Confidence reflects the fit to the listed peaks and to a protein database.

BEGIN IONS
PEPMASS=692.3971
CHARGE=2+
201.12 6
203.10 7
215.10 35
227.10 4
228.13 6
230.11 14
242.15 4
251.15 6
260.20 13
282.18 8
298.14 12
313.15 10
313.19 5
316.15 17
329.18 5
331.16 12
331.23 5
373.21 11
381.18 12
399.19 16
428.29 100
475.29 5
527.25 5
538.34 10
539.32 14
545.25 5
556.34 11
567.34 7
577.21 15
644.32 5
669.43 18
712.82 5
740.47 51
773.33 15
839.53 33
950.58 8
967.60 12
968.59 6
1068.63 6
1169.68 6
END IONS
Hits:
1. DVTTQVALQPALK | 99%
PTMs: none
Formula: C61H106N16O20
Theoretical neutral mass: 1382.7769 Da
Mass error: +2.0 ppm
Intensity explained: 81%
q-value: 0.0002
Source protein: Superoxide dismutase [Mn], mitochondrial (Sod2, P07895)
Position in protein: 77-89
Taxon: Rattus norvegicus
Measured neutral mass: 1382.780 Da
Cleavage: one end was not made by the enzyme
Ions assigned:
201.12  VT internal
203.10  TT internal
215.10  b2
230.11  TQ internal
242.15  LQ internal
260.20  y2
282.18  PAL internal
298.14  b3-H2O
313.15  TTQ-H2O internal
316.15  b3
329.18  TQV internal
331.16  TTQ internal
331.23  y3
399.19  b4-H2O
428.29  y4
527.25  b5-H2O
539.32  y5-NH3
545.25  b5
556.34  y5
644.32  b6
669.43  y6
740.47  y7
839.53  y8
950.58  y9-NH3
967.60  y9
1068.63  y10
1169.68  y11

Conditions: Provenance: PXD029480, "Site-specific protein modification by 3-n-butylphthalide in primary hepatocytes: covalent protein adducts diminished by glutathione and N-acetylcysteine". The origin of the sample is Rattus norvegicus. Proteolysis was carried out with trypsin. Instrument of acquisition: Q Exactive HF-X.